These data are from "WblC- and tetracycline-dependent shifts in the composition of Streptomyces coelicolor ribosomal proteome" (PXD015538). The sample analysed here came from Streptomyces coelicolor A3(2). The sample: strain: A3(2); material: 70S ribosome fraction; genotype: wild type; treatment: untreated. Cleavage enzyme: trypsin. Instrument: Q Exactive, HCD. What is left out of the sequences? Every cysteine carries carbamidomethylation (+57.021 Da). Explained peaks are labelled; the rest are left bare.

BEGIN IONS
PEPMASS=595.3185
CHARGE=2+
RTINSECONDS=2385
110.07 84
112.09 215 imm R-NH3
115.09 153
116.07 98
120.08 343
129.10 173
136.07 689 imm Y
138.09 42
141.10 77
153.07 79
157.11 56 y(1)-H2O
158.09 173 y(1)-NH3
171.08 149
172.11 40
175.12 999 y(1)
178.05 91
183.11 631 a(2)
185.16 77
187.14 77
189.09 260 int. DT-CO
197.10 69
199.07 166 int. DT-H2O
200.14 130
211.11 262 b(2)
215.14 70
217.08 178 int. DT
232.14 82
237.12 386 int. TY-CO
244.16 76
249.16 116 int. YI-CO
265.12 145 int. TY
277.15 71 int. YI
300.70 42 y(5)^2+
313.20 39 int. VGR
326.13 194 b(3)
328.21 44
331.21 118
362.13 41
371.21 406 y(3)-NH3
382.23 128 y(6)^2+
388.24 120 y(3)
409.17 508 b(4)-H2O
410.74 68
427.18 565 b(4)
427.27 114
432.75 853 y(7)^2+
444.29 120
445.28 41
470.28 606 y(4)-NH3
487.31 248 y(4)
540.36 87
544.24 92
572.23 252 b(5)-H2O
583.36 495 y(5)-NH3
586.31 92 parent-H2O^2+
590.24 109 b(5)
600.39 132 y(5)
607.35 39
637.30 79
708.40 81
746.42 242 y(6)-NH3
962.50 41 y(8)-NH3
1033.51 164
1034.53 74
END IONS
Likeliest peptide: [Gln->pyro-Glu]-QVDTYIVGRR
Posterior probability: 0.99
PTMs: cyclisation to pyroglutamate on the N-terminus
Molecular formula: C52H84N16O16
Calculated monoisotopic mass: 1188.6251 Da
Precursor mass error: -2.2 ppm
Bonds covered: 7 of 9
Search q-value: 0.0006
Protein: ATP synthase gamma chain (atpG, Q9K4D4)
Observed mass: 1188.622 Da
Order not fixed by the main ion series: Q1-V2, G8-R9